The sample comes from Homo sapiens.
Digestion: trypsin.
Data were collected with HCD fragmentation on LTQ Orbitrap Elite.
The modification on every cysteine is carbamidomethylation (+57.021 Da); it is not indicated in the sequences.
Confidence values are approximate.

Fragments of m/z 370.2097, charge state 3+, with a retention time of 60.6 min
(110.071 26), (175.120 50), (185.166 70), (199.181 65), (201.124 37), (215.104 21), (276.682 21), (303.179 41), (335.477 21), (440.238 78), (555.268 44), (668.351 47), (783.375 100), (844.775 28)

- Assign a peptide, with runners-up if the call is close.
  LLVDLDHQR
Confidence: high, 99%

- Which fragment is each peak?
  [(175.120, "y1"), (303.179, "y2"), (440.238, "y3"), (555.268, "y4"), (668.351, "y5"), (783.375, "y6"), (199.181, "a2"), (215.104, "internal-VD"), (110.071, "imm H")]

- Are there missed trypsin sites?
  Zero.